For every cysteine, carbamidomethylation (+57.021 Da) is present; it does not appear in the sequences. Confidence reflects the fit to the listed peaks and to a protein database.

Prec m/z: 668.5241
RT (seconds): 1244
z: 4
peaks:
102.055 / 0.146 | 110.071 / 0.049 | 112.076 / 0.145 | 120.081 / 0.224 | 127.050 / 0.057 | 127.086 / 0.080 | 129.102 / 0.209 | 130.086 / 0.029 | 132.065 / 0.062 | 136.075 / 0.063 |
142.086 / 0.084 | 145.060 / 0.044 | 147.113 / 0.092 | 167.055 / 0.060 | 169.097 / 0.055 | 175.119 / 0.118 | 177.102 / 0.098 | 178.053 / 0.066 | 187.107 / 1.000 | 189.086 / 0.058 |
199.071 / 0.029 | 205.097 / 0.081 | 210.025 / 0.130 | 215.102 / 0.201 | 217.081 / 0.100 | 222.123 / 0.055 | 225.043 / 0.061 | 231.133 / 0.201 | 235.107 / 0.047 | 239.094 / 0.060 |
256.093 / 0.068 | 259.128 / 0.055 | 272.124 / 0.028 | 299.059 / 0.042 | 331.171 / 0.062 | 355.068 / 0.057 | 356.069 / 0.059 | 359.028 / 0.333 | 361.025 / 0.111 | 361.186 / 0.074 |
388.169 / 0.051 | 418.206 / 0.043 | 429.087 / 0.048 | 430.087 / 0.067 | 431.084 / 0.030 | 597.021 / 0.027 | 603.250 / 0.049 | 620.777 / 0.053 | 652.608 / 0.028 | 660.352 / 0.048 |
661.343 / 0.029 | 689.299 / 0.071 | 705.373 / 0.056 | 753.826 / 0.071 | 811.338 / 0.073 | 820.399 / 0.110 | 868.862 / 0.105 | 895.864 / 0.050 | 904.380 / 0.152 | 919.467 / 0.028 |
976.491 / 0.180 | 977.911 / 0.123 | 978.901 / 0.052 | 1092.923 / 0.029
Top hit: DVGSENDFADDEHSTFEDNESRR
Match confidence: confident
Modified residues: none | Formula: C107H155N33O48 | Monoisotopic mass: 2670.0702 Da | Intensity explained: 42% | From protein: Sodium channel protein type 1 subunit alpha (SCN1A, P35498) | Location: 583-605
Labelled peaks:
175.119	y1
661.343	y5
331.171	y5²⁺
620.777	y10²⁺
689.299	y11²⁺
753.826	y12²⁺
811.338	y13²⁺
868.862	y14²⁺
904.380	y15²⁺
603.250	y15³⁺
977.911	y16²⁺
215.102	b2
272.124	b3
895.864	y15-NH3²⁺
187.107	a2
102.055	imm. E
110.071	imm. H
120.081	imm. F

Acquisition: The sample analysed here came from Homo sapiens. Digestion protease: trypsin. Fragmentation | HCD.